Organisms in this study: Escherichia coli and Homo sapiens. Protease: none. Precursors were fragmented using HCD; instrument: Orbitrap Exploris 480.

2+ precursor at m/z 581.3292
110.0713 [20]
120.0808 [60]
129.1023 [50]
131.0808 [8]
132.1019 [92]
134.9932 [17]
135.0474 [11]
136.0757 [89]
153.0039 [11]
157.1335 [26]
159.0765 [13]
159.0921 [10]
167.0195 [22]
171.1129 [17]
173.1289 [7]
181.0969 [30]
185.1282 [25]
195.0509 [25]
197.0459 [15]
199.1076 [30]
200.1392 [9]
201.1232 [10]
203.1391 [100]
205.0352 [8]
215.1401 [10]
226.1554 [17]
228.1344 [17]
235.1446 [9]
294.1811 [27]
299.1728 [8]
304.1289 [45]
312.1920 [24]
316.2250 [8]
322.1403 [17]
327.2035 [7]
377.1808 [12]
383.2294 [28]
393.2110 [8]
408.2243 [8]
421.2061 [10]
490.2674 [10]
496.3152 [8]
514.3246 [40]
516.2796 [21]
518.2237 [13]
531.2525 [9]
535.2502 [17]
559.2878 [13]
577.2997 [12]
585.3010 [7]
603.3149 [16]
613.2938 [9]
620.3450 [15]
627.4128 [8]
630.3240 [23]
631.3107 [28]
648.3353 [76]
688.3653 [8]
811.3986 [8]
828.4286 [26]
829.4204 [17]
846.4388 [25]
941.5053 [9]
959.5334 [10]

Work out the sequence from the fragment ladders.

The precursor appears at m/z 581.3292 with charge 2+; its neutral mass is 1160.644 Da.

y ions in order from the C-terminus, measured from water plus a proton (19.018):
y1 132.1019: +113.0841 = L/I
y2 203.1391: +71.0372 = A
y3 316.2250: +113.0859 = L/I
y5 514.3246: +198.0996 = a gap that may be P + T (this step gives no order)
y6 627.4128: +113.0882 = L/I
From the final y ion to the whole peptide (MH+): 534.24 = a stretch that the mass alone does not identify

The b ions, taken from the N-terminus, build up from a proton (1.007):
b2 159.0765: +158.0692 = a gap that may be A + S, or G + T (this step gives no order)
b3 322.1403: +163.0638 = Y
b4 421.2061: +99.0658 = V
b5 535.2502: +114.0441 = N
b6 648.3353: +113.0851 = L/I
b8 846.4388: +198.1035 = a gap that may be P + T (this step gives no order)
From the last b ion up to MH+ less water: 297.20 = a stretch that the mass alone does not identify

That gives [158.0692 Da]YVNL[198.1035 Da]LAL; these steps do not settle the rest. L is written for L/I.

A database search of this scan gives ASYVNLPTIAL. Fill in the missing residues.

AS accounts for the 158.0692 gap (calc. 158.069).
PT accounts for the 198.1035 gap (calc. 198.100).
Its calculated mass is 1160.644 Da, and the precursor gives 1160.644.

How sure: 0.99
Ion assignments: [(131.0808, "a2"), (132.1019, "y1"), (136.0757, "Imm-Y"), (159.0765, "b2"), (171.1129, "int PT-CO"), (181.0969, "int PT-H2O"), (185.1282, "y2-H2O"), (199.1076, "int PT"), (200.1392, "int NL-CO"), (203.1391, "y2"), (215.1401, "int TI"), (228.1344, "int NL"), (294.1811, "int LPT-H2O"), (304.1289, "b3-H2O"), (312.1920, "int LPT"), (316.2250, "y3"), (322.1403, "b3"), (327.2035, "int VNL"), (377.1808, "int YVN"), (383.2294, "int PTIA"), (393.2110, "a4"), (421.2061, "b4"), (490.2674, "int YVNL"), (496.3152, "y5-H2O"), (514.3246, "y5"), (518.2237, "b5-NH3"), (535.2502, "b5"), (620.3450, "a6"), (627.4128, "y6"), (630.3240, "b6-H2O"), (631.3107, "b6-NH3"), (648.3353, "b6"), (828.4286, "b8-H2O"), (829.4204, "b8-NH3"), (846.4388, "b8"), (941.5053, "b9-H2O")]